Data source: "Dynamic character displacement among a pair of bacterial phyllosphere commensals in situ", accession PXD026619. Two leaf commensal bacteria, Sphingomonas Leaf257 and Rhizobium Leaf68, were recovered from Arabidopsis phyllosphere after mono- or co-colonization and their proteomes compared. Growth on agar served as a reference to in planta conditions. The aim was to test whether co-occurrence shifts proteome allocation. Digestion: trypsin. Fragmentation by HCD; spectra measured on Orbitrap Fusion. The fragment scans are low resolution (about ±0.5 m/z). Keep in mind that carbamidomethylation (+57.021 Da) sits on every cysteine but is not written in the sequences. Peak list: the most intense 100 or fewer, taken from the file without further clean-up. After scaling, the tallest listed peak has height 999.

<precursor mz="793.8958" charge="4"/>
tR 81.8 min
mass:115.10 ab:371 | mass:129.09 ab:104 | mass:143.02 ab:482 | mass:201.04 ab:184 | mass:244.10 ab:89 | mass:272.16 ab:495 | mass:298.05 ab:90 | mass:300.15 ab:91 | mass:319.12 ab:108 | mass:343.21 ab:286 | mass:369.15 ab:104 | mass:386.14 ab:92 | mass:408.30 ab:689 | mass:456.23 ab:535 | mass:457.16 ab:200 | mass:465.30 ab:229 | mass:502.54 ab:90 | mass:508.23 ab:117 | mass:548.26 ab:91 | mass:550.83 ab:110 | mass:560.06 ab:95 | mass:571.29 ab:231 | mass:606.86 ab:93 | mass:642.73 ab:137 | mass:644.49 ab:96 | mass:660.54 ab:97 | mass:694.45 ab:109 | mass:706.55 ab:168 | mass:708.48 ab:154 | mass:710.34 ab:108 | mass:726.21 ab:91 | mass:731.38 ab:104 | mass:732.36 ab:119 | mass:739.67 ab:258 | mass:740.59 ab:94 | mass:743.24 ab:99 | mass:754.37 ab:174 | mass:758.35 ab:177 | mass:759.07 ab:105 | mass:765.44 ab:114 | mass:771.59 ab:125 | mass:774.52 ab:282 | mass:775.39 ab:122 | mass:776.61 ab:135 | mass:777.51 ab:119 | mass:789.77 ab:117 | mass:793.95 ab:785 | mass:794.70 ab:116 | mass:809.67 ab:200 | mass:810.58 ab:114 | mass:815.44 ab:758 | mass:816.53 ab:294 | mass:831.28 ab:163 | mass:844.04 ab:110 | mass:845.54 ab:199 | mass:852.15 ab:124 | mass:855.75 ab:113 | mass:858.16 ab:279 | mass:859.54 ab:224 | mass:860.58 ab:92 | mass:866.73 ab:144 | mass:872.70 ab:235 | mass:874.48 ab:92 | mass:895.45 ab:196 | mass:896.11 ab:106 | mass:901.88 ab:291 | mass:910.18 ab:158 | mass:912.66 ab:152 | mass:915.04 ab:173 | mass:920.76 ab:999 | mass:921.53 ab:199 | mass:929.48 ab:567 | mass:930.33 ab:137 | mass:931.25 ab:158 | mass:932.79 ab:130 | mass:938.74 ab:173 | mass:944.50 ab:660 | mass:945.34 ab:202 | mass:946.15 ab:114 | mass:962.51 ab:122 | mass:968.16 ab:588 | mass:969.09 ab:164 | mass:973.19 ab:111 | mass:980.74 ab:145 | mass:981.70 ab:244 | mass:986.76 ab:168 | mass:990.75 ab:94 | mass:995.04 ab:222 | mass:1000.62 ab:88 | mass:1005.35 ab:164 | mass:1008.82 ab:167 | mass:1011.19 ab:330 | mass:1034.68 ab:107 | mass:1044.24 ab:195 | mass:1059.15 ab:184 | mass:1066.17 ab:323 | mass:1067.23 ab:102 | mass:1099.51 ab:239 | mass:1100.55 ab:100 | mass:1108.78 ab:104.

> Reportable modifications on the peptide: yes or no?
No reportable modification.

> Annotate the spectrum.
ion	m/z
y3 +GSR	319.12
y4 +H	456.23
y5 +D	571.29
y7 +PF	815.44
y7^2	408.30
y8 +N	929.48
y10 +GI	1099.51
y17^2	912.66
y18^2 +R	990.75
y19^2 +H	1059.15
y20^2 +V	1108.78
y25^3	920.76
y26^3 +A	944.50
y27^3 +A	968.16
y28^3 +E	1011.19
b2 +AA	143.02
b3 +E	272.16
b4 +A	343.21
b8	731.38
b14^2	732.36
b16^2 +PE	845.54
b21^2	1066.17
a2	115.10
y4 iso1	457.16
y7 iso1	816.53
y8 iso1	930.33
y10 iso1	1100.55

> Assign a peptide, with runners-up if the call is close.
{"AAEAAGMELIVHRNPEAEALGINPFDHGSR": "99%"}